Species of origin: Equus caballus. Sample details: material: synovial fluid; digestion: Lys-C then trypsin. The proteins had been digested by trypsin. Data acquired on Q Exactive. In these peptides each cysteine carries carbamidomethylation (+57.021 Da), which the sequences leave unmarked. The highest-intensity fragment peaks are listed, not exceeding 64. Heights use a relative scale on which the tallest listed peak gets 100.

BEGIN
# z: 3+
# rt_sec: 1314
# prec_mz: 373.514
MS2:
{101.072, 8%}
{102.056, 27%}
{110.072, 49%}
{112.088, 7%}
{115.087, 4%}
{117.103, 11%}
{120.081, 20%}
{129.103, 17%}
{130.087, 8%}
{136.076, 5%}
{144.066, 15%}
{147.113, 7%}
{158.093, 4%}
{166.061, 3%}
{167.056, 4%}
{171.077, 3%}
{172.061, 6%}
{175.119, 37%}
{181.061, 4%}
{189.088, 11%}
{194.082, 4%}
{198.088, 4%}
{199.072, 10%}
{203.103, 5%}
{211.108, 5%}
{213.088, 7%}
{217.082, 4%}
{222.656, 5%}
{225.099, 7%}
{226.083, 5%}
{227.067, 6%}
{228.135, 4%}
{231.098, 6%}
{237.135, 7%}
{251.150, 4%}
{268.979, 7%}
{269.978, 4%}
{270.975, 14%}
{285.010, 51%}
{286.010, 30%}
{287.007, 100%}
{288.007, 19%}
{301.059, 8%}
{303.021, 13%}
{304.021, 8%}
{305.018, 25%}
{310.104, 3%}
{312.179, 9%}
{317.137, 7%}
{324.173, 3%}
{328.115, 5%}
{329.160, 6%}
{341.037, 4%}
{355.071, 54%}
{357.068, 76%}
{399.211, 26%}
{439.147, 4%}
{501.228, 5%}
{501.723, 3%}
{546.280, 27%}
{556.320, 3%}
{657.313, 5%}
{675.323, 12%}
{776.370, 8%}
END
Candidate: VQDTEFSHR, 99%
PTMs: none
Chemical formula: C47H71N15O17
Theoretical neutral mass: 1117.5152 Da
Intensity explained: 30%
Bonds covered: 7 of 8
Protein's organism: Equus caballus
Order not fixed by the main ion series: V1-Q2
What each peak is: 110.072 imm(H), 175.119 y1, 546.280 y4, 102.056 imm(E), 399.211 y3, 120.081 imm(F), 675.323 y5, 312.179 y2, 101.072 imm(Q), 776.370 y6, 112.088 imm(R-NH3), 329.160 y5-H2O++, 657.313 y5-H2O, 501.228 y8-H2O++, 211.108 b2-NH3, 158.093 y1-NH3, 228.135 b2, 501.723 y8-NH3++